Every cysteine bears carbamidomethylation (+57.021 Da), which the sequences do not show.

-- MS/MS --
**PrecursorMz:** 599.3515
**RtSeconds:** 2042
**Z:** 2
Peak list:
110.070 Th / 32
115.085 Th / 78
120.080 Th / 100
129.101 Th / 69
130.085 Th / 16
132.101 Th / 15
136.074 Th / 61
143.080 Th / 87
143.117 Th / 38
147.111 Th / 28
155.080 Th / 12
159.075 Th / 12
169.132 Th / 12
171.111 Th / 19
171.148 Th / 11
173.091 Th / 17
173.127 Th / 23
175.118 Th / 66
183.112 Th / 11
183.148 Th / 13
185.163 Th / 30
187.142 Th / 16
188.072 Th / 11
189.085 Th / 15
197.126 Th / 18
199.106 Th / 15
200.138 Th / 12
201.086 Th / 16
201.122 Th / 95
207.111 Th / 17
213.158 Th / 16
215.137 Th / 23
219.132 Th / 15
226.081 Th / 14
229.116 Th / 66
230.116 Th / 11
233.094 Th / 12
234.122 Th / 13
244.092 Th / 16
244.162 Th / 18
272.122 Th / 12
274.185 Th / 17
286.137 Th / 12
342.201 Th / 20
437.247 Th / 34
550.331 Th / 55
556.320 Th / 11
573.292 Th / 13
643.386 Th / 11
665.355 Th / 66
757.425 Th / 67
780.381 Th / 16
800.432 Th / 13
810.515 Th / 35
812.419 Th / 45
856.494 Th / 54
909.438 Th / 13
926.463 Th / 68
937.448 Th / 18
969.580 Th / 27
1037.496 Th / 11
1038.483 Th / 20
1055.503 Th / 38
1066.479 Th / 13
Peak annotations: 175.118 [y1]; 643.386 [y6]; 757.425 [y7]; 856.494 [y8]; 969.580 [y9]; 229.116 [b2]; 342.201 [b3]; 780.381 [b8-NH3]; 201.122 [a2]
Top candidate: DILVNNAGIIR, near certain, 99%
Calculated mass: 1196.6877 Da
Mass error: +0.6 ppm
Observed mass: 1196.688 Da
Cleavage: one end was not made by the enzyme
Residues whose order the peaks leave open: D1-I2, N6-I10

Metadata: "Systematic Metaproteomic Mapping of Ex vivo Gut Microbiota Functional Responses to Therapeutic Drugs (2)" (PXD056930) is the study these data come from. The digesting enzyme was trypsin. MS/MS on Orbitrap Exploris 480, fragmentation by HCD.